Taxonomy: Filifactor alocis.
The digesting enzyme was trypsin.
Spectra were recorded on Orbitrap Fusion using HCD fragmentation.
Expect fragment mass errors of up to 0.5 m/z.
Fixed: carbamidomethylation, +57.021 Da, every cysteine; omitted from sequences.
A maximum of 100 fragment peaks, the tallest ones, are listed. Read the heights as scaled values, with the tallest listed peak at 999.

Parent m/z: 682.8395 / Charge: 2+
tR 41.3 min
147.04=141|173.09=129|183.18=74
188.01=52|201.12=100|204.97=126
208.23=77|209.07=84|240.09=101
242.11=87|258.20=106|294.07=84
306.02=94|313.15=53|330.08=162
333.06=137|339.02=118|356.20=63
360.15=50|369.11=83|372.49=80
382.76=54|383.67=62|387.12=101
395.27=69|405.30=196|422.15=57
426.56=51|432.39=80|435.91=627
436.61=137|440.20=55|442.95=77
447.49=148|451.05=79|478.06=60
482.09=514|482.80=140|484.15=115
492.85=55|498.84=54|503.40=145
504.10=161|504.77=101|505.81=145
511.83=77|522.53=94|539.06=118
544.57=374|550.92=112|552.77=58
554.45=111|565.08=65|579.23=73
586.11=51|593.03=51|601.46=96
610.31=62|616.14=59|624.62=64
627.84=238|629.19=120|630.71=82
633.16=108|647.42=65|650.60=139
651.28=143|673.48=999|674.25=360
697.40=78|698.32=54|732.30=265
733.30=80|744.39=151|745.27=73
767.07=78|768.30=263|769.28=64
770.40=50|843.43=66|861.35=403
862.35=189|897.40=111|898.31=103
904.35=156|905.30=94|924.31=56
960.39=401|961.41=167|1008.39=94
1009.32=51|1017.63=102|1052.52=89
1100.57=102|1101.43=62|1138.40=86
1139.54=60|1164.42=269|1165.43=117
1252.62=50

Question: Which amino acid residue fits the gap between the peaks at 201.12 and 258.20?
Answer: Spacing 57.08 -> glycine (G), residue mass 57.02.

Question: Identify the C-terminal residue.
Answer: Lysine, written K.

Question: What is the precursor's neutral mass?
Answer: M = (m/z − 1.00728) × 2 = 1363.664 Da.

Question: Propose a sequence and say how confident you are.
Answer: VTGM[+15.9949]VETQGLGEK (very high)

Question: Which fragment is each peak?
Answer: 147.04 [y1]; 173.09 [a2]; 183.18 [b2-H2O]; 201.12 [b2]; 240.09 [b3-H2O]; 258.20 [b3]; 333.06 [y3]; 387.12 [b4-H2O]; 504.10 [b5]; 554.45 [y10++]; 633.16 [b6 or y12++]; 673.48 [parent-H2O++]; 732.30 [y7]; 733.30 [y7 isotope]; 843.43 [y8-H2O]; 861.35 [y8]; 960.39 [y9]; 961.41 [y9 isotope]; 1164.42 [y11]; 1165.43 [y11 isotope]

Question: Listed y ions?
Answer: y1, y3, y7, y8, y9, y10 and y11.

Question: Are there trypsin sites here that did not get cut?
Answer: It has none.